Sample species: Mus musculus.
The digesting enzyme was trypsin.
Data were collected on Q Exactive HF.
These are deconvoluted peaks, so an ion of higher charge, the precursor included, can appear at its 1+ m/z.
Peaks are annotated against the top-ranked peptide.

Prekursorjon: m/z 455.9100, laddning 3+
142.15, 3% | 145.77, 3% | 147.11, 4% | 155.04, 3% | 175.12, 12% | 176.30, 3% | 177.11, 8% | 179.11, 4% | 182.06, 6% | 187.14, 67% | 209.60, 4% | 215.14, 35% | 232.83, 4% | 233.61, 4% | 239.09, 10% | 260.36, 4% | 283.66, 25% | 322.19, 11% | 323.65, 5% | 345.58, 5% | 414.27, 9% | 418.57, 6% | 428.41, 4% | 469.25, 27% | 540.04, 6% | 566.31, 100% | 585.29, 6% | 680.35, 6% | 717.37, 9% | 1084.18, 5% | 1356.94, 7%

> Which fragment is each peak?
y1+ +R 175.12
y2+ +F 322.19
y3+ +F 469.25
y4+ +P 566.31
y4++ 283.66
y5+ +N 680.35
b2+ +TL 215.14
a2+ 187.14

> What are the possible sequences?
{"TLLTQENPFFR": "confident, 99%"}

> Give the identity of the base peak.
Ion y4+ is the peak at m/z 566.31: the last 4 residues (PFFR), charge 1+.